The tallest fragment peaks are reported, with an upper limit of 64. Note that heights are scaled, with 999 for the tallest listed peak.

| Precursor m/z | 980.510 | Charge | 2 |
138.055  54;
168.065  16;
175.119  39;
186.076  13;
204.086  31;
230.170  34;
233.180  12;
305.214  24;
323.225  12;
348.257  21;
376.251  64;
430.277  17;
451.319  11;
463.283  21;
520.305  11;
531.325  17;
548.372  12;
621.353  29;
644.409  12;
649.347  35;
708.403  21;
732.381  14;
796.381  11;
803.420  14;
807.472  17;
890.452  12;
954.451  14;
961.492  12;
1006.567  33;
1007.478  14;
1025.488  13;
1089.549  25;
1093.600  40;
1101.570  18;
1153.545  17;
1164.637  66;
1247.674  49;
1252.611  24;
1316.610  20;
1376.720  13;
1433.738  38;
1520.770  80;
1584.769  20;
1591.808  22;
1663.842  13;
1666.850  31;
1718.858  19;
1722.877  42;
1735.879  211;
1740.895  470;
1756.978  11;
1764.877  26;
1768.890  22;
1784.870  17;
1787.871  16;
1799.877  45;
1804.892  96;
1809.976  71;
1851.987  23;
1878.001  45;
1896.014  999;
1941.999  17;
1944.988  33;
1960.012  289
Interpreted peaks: 175.12: y(1), 305.21: whole tag, 348.26: a(1), 376.25: b(1), 430.28: y(4), 463.28: b(2), 520.31: b(3), 531.33: y(5), 621.35: a(4), 644.41: y(6), 649.35: b(4), 732.38: b(5)-64, 796.38: b(5), 803.42: b(6)-64, 807.47: y(7), 890.45: b(7)-64, 954.45: b(7), 961.49: b(8)-64, 1006.57: y(9), 1007.48: b(8)-18, 1025.49: b(8), 1089.55: b(9)-64, 1093.60: y(10), 1153.55: b(9), 1164.64: y(11), 1247.67: y(12)-64, 1252.61: b(10)-64, 1316.61: b(10), 1376.72: y(13)-64, 1433.74: y(14)-64, 1520.77: y(15)-64, 1584.77: y(15), 1960.01: precursor
Possible identities: {"[TMTpro]-ASGEM[Oxidation]ASAQYITAALR": 0.90}
Molecular formula: C77[13C]7H139N21[15N]2O28S
Cleavages seen: 13 of 15
Protein: Ubiquitin carboxyl-terminal hydrolase (Usp14, Q5U2N2)
Residues: 142-157
Observed mass: 1959.005 Da

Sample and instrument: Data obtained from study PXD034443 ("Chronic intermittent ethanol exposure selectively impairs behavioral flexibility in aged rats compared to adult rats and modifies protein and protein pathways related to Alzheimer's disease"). The sample derives from Rattus norvegicus. Experimental condition: material: hippocampus; time: young adult (8 weeks old at start); tmt mix: ethanol gavage and water gavage rats; fraction: 23. The digestion used trypsin. Tandem mass spectra were obtained on Q Exactive HF.